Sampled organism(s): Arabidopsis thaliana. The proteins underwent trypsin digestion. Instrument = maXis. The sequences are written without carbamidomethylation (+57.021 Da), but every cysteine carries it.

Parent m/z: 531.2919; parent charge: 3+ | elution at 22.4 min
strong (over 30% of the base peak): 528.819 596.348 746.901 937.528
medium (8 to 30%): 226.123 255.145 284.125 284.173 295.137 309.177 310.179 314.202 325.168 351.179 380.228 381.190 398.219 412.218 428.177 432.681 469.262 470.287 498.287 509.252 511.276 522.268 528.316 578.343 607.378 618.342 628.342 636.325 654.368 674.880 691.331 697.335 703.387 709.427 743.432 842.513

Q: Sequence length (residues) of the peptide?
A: 15 residues.

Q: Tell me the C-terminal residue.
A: Lysine, written K.

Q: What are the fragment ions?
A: 284.173 [y2], 398.219 [y3], 596.348 [y5], 709.427 [y6], 937.528 [y8], 469.262 [y8++], 674.880 [y12++], 703.387 [y13++], 746.901 [y14++], 381.190 [y3-NH3], 226.123 [b3-H2O], 284.125 [internal PGE], 351.179 [internal VNH], 412.218 [internal PGEK], 654.368 [internal PMIVVN]

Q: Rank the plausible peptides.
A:
1. VSGPGEKPMIVVNHK	99%

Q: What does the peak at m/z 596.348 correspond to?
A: m/z 596.348 = y5; the last 5 residues (VVNHK), charge 1+.

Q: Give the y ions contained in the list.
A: y2, y3, y5, y6, y8, y12, y13 and y14.

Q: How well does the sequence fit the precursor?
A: The calculated m/z comes out at 531.2923, for an error of -0.8 ppm.

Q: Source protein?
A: Heat shock 70 kDa protein 4 (HSP70-4, Q9LHA8), residues 98 to 112; it is shared, with other genes numbering 1.